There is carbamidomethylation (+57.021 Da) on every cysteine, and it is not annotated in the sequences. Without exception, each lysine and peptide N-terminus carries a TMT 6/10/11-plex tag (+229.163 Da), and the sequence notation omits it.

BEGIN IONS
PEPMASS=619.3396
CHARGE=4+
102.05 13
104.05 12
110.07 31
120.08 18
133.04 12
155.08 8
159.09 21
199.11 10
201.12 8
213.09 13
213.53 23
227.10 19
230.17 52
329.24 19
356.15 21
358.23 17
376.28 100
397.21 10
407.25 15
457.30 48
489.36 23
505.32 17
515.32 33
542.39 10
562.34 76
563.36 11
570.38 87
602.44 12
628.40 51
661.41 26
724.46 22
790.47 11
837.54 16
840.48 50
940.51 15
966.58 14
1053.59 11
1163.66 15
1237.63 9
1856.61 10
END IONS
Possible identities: {"QVIPGLEQSLLDMCVGEK": "confident"}
Modifications: only the fixed ones
Molecular formula: C102[13C]8H186N24[15N]2O33S2
Calculated mass: 2473.3326 Da
Matched intensity: 57%
Bonds covered: 10 of 17
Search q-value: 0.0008
Organism: Homo sapiens
Residues the ladder does not order: P4-G5, Q8-C14
Matched peaks:
E immonium 102.05
M immonium 104.05
C(cam) immonium 133.04
int. PG 155.08
int. SL 201.12
whole tag 230.17
b1 358.23
y1 376.28
int. PGLE 397.21
b2 457.30
y2 505.32
a3 542.39
y3 562.34
b3 570.38
y4 661.41
b5 724.46
b6 837.54
b7 966.58
b9-H2O 1163.66

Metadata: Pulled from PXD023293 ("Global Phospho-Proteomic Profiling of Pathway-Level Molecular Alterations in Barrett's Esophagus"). The analysed material came from Homo sapiens. Digested with trypsin. MS/MS acquired on Q Exactive HF-X. Processing: isotope clusters collapsed and converted to charge 1; other peaks left as measured.